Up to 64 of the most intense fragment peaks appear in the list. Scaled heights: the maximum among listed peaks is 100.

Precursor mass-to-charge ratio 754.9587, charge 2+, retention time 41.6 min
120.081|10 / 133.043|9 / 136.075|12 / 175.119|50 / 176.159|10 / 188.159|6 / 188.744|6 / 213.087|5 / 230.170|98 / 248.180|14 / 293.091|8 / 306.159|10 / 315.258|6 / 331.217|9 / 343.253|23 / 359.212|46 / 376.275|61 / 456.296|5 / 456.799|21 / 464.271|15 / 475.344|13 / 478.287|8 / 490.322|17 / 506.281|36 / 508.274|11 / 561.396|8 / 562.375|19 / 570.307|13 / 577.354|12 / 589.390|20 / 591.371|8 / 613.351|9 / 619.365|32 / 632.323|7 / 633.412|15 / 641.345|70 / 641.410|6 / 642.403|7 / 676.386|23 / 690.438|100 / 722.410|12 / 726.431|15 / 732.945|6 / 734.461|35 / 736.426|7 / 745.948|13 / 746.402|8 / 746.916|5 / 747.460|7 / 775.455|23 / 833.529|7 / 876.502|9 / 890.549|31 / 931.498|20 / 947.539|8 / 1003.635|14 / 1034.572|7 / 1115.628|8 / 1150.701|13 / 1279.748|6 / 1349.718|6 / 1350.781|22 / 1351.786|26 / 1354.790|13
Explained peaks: y1 at 376.275; y2 at 475.344; y3 at 562.375; y4 at 633.412; y5 at 734.461; y6 at 833.529; y7 at 890.549; y8 at 1003.635; y9 at 1150.701; b1 at 359.212; b2 at 506.281; b3 at 619.365; b4 at 676.386; b5 at 775.455; b6 at 876.502; b7 at 947.539; b8 at 1034.572; b9-H2O at 1115.628; a1 at 331.217; a2 at 478.287; a3 at 591.371; a5 at 747.460; prec-H2O(2+) at 745.948; immonium F at 120.081; whole tag at 230.170
Proposed peptide: (+229.16)-EFLGVTASVK(+229.16)
Confidence: 0.99
PTMs: a TMT 6/10/11-plex tag on the N-terminus and a TMT 6/10/11-plex tag on K10 | Theoretical neutral mass: 1507.9016 Da | Precursor error: +0.8 ppm | Bond coverage: 9 of 9 | Order taken from the database: none

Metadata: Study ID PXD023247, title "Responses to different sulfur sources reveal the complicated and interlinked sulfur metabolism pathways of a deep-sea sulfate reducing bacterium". Source species: Oceanidesulfovibrio marinus. Recorded for this sample: run type: fraction series; strain: CS1; material: cells. Proteins were digested with trypsin. Spectra were acquired by HCD fragmentation; the instrument was Q Exactive Plus.